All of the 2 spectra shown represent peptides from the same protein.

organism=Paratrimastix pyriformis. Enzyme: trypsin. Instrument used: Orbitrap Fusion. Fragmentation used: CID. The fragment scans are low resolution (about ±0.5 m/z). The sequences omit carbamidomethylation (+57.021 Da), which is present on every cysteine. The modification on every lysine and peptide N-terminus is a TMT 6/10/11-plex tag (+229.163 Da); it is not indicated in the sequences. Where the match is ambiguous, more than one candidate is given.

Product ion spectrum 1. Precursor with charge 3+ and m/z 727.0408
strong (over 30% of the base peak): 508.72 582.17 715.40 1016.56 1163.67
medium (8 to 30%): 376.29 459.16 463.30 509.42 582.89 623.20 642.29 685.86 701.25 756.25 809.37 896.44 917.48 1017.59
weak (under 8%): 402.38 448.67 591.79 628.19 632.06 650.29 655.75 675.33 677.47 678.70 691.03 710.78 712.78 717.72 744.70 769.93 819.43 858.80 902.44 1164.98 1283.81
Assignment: EVGCGANVPGLSWCSK [0.99]
Peak annotations:
- 376.29: y(1)
- 448.67: y(5)²⁺
- 459.16: b(7)²⁺
- 463.30: y(2)
- 508.72: b(8)²⁺
- 582.17: y(8)²⁺
- 632.06: y(9)²⁺
- 642.29: b(11)²⁺
- 675.33: b(4)
- 685.86: b(12)²⁺
- 715.40: y(11)-H2O²⁺
- 769.93: b(13)-H2O²⁺
- 809.37: y(4)
- 896.44: y(5)
- 917.48: b(7)
- 1016.56: b(8)
- 1017.59: b(8)+i
- 1163.67: y(8)
- 1283.81: b(11)

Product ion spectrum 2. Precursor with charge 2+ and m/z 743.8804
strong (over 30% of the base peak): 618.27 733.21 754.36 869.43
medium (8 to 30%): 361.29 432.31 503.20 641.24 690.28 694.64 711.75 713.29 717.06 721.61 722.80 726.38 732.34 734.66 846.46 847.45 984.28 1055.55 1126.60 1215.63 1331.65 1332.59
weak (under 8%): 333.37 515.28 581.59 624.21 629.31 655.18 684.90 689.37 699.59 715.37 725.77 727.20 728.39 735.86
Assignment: MAADDIPASNPR [0.99]
Peak annotations:
- 333.37: a(1)
- 361.29: b(1)
- 432.31: b(2)
- 503.20: b(3)
- 618.27: b(4)
- 624.21: y(6)-NH3
- 641.24: y(6)
- 715.37: b(5)-H2O
- 733.21: b(5)
- 734.66: prec-H2O²⁺
- 754.36: y(7)
- 846.46: b(6)
- 847.45: b(6)+i
- 869.43: y(8)
- 984.28: y(9)
- 1055.55: y(10)
- 1126.60: y(11)
- 1215.63: b(10)

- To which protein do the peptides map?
  Uncharacterized protein (PAPYR_5081, A0ABQ8UQP4).

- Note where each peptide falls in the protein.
  EVGCGANVPGLSWCSK (46-61), MAADDIPASNPR (97-108).

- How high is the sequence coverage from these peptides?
  The sequence coverage is 28 of 235 residues, equal to 12%.